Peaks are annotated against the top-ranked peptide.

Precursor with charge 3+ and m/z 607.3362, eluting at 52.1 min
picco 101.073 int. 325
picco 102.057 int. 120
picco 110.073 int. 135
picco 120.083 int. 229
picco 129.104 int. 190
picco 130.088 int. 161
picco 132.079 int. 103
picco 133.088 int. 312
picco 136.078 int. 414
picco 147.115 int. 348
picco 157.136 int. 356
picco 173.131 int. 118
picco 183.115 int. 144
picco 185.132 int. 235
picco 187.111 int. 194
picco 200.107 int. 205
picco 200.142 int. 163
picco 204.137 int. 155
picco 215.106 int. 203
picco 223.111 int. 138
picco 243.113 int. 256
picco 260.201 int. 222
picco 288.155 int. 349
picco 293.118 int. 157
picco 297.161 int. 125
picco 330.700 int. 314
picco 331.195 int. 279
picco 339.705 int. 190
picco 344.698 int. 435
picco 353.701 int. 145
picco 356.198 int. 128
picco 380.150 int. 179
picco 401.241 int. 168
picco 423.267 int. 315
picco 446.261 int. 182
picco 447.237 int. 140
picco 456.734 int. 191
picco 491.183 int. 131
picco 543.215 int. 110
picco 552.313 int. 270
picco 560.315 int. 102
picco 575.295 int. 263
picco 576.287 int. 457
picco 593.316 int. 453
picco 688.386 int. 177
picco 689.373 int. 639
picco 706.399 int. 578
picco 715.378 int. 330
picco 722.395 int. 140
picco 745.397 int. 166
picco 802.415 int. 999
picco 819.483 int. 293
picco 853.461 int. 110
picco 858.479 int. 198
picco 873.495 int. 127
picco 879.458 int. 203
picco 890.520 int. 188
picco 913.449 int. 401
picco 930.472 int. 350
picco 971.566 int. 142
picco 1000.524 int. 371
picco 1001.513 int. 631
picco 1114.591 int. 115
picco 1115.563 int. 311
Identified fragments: 147.115 [y1 +K], 260.201 [y2 +L], 423.267 [y3 +Y], 552.313 [y4 +E], 715.378 [y5 +Y], 802.415 [y6 +S], 930.472 [y7 +Q], 1001.513 [y8 +A], 1114.591 [y9 +L], 593.316 [b5], 297.161 [b5^2], 706.399 [b6 +I], 353.701 [b6^2], 819.483 [b7 +L], 890.520 [b8 +A], 129.104 [y1-H2O], 130.088 [y1-NH3], 913.449 [y7-NH3], 456.734 [y7-H2O^2], 446.261 [b4-H2O], 447.237 [b4-NH3], 575.295 [b5-H2O], 576.287 [b5-NH3], 288.155 [b5-H2O^2], 688.386 [b6-H2O], 689.373 [b6-NH3], 344.698 [b6-H2O^2], 401.241 [b7-H2O^2], 873.495 [b8-NH3], 101.073 [a1], 200.142 [a2], 157.136 [internal LA-CO], 185.132 [internal LA], 200.107 [internal AQ], 293.118 [internal YE], 380.150 [internal SYE], 543.215 [internal SYEY], 102.057 [imm E], 110.073 [imm H], 136.078 [imm Y]
First choice: QVVHEILAQSYEYLK
Estimated probability: 0.99
Modifications: none; Chemical formula: C84H130N20O25; Mass error: +19.3 ppm; Matched intensity: 72%; Neutral mass: 1818.987 Da; Order not shown by the fragments: Q1-E5

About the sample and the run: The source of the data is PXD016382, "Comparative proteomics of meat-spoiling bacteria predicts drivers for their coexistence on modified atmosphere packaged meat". Conditions of this sample: material: bacterial cells; medium: meat simulation medium; time: exponential growth phase. The proteins were cleaved with trypsin. For these measurements the instrument was Q Exactive HF-X and fragmentation was done by HCD.